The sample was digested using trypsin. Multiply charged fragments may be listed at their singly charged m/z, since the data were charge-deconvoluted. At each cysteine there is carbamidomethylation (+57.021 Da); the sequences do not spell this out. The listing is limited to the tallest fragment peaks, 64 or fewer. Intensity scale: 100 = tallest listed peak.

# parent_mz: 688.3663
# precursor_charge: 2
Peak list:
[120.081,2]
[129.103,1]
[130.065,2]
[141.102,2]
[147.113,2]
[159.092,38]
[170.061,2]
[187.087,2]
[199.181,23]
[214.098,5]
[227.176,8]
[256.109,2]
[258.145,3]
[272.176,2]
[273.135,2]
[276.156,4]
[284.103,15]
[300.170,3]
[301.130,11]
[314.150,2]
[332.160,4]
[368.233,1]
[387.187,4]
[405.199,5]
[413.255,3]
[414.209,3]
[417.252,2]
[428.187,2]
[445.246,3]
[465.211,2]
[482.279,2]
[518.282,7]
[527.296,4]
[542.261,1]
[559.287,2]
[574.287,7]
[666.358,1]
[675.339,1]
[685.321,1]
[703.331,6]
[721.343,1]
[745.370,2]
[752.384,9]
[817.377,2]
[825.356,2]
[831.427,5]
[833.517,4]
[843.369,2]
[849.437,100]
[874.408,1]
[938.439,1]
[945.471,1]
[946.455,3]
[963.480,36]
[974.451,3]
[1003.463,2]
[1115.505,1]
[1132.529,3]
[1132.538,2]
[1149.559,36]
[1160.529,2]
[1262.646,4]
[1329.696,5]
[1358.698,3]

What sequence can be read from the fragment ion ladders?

Precursor record: m/z 688.3663 | charge 2+ | neutral mass 1374.718 Da.

Here is the y series, read from the C-terminus and starting from water plus a proton (19.018):
y1 147.113: +128.095 = K
y2 276.156: +129.043 = E
y3 405.199: +129.043 = E
y4 518.282: +113.083 = L/I
y6 752.384: +234.102 = tentatively A + Y, or F + S, or H + P, order unknown
y7 849.437: +97.053 = P
y8 963.480: +114.043 = N
y9 1149.559: +186.079 = W
y10 1262.646: +113.087 = L/I
Mass difference, last y ion to MH+: 113.08 = L/I

b ions in order from the N-terminus, measured from a proton (1.007):
b2 227.176: +226.169 = a mass that would fit L/I + L/I
b3 413.255: +186.079 = W
b4 527.296: +114.041 = N

Reading, N- to C-terminus: LLWNP[234.102 Da]LEEK (unresolved stretches are given as masses). Read L as L or I.

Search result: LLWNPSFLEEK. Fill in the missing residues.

The gap of 234.102 is SF, calculated 234.100.
Whole peptide: calculated 1374.718 Da, measured 1374.718.

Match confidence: almost certain
Fragment annotation:
849.437 → y7
159.092 → immonium W
963.480 → y8
1149.559 → y9
199.181 → a2
301.130 → internal WN
752.384 → y6
227.176 → b2
518.282 → y4
574.287 → internal PSFLE
703.331 → internal PSFLEE
405.199 → y3
831.427 → y7-H2O
276.156 → y2
332.160 → internal PSF
387.187 → y3-H2O
527.296 → b4
1262.646 → y10
300.170 → internal LW
445.246 → internal PSFL
946.455 → y8-NH3
413.255 → b3
1132.529 → y9-NH3
258.145 → y2-H2O
120.081 → immonium F
273.135 → internal WN-CO
314.150 → internal PSF-H2O
147.113 → y1
272.176 → internal LW-CO
945.471 → y8-H2O
129.103 → y1-H2O